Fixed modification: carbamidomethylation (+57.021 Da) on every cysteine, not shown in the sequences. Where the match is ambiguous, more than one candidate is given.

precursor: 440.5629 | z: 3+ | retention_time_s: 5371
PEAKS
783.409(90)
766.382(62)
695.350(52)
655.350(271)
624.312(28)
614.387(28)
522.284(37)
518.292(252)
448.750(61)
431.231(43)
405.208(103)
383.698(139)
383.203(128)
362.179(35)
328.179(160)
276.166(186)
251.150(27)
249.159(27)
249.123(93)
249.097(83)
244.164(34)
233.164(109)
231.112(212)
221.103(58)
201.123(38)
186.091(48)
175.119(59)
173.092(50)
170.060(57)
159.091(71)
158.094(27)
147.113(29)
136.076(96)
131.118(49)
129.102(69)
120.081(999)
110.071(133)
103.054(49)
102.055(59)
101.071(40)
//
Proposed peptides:
#1 EFFLQHLETR, high
Monoisotopic mass: 1318.6670 Da
Precursor mass error: -0.1 ppm
Bonds covered: 8 of 9
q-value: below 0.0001
Order taken from the database: E1-F2
Peak annotations: 101.071 Q immonium | 102.055 a1+ | 110.071 H immonium | 120.081 F immonium | 158.094 y1-NH3+ | 175.119 y1+ | 249.123 a2+ | 251.150 internal HL | 276.166 y2+ | 328.179 y5++ | 383.203 y6-H2O++ | 383.698 y6-NH3++ | 405.208 y3+ | 448.750 y7++ | 518.292 y4+ | 522.284 y8++ | 655.350 y5+ | 766.382 y6-NH3+ | 783.409 y6+

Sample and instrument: The sample derives from Mytilus edulis. Conditions of this sample: material: digestive gland mitochondria; extract: phosphoprotein enrichment; treatment: hypoxia-reoxygenation (10 min anoxia, 15 min reoxygenation). Digestion was done with trypsin. MS used: Q Exactive.